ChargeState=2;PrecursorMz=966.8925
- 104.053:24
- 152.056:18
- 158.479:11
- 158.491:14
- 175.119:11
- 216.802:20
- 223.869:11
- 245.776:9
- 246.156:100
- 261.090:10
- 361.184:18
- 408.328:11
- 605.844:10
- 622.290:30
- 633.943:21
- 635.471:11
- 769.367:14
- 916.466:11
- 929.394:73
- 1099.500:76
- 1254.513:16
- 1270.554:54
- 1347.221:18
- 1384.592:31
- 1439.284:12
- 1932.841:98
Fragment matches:
y1	175.119
y2	246.156
y3	361.184
y5	622.290
y6	769.367
y7	929.394
y9	1099.500
y11	1270.554
y12	1384.592
int. ME	261.090
Imm-M	104.053
Proposed peptide: GAMEC[Carbamidomethyl]NGNGLC[Carbamidomethyl]FNFDAR, 0.99
Modifications: carbamidomethylation on C5 and carbamidomethylation on C11 | Formula: C78H117N25O27S3 | Share of listed intensity explained: 60% | Backbone bonds with an ion: 9 of 16 | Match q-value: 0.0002 | Organism: Escherichia coli

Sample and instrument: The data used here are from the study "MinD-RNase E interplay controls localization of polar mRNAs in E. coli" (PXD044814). The sample was sourced from Escherichia coli. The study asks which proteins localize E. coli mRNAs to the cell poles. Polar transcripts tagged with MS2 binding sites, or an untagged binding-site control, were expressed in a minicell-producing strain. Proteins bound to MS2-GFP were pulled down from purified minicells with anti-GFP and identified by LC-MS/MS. The sample: strain: chi1488 (minicell-producing); material: minicells (cell poles); extract: anti-GFP pull-down of MS2-GFP-bound RNA, on-bead tryptic digest. For digestion, trypsin was used. The measurements were made on Q Exactive Plus. These are deconvoluted peaks, so an ion of higher charge, the precursor included, can appear at its 1+ m/z.